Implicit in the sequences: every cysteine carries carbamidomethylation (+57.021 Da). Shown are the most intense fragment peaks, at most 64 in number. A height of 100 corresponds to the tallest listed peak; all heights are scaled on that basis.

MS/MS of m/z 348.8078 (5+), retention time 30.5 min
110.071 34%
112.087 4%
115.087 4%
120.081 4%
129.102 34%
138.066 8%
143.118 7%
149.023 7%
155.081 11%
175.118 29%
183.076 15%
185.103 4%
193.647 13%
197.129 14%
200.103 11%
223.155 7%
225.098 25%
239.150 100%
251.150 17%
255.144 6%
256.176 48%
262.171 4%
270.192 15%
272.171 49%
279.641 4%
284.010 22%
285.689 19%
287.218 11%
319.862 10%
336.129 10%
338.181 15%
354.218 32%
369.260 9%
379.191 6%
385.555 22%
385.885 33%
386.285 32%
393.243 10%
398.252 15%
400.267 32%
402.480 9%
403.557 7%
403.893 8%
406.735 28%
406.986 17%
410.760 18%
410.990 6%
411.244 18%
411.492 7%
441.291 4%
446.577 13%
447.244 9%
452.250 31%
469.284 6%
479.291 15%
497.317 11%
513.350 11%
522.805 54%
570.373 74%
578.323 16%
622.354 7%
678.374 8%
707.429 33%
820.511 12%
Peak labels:
  110.071 imm H
  112.087 imm R-NH3
  175.118 y1
  200.103 int QA
  223.155 int HL-CO
  225.098 int SH
  239.150 b2-NH3
  251.150 int HL
  255.144 y2-NH3
  256.176 b2
  270.192 int RL
  272.171 y2
  285.689 y5 2+
  319.862 y8 3+
  338.181 int SHL
  354.218 y6 2+
  369.260 b3
  398.252 int RLQ
  400.267 y3
  410.760 y7 2+
  469.284 int RLQA
  479.291 y8 2+
  497.317 b4
  513.350 y4
  522.805 y9 2+
  570.373 y5
  578.323 y10-NH3 2+
  622.354 y11 2+
  707.429 y6
  820.511 y7
Hits:
1) VRLQAQSHLHGIKPR (confidence 99%)
Calculated monoisotopic mass: 1739.0067 Da
Explained intensity: 63%
Bonds covered: 12 of 14
Source protein: Mitochondrial brown fat uncoupling protein 1 (UCP1, P25874)
Protein positions: 139-153
Precursor neutral mass: 1739.003 Da
Order taken from the database: V1-R2, A5-Q6

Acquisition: Sample: Homo sapiens. Protease used: trypsin. Peptides were fragmented with HCD.